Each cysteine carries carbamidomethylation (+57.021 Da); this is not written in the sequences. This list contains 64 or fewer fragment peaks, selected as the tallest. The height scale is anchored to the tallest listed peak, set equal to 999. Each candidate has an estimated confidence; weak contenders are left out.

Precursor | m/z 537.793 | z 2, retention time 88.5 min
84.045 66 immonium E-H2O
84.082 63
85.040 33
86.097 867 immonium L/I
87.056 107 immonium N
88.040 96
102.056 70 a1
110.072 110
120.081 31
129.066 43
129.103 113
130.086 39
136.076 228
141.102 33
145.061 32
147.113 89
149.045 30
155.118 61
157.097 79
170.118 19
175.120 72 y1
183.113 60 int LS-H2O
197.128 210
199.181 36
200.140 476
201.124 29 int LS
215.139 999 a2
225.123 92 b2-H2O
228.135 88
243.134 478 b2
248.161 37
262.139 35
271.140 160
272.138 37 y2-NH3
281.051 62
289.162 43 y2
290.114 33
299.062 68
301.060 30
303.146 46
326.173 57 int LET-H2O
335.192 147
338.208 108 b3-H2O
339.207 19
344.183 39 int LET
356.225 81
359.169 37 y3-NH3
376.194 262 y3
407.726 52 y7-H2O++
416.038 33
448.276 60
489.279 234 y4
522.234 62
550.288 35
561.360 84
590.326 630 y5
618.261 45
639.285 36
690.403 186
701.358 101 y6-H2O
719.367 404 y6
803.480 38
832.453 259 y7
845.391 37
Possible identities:
#1 EILETLSNR, high
PTMs: none
Calculated mass: 1073.5717 Da
Share of listed intensity explained: 61%
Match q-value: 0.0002
Protein's organism: Helicobacter pylori
Precursor neutral mass: 1073.571 Da
Another precursor seems to contribute: VGNIELISTK (2+), giving y1 147.113, b2 157.097, y2 248.161, b3 271.140, y3 335.192, y4 448.276, y5 561.360, y6 690.403

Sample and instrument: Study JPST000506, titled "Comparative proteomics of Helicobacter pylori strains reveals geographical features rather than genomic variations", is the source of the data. Conditions of this sample: organism: Helicobacter pylori. Proteins were cut into peptides with trypsin.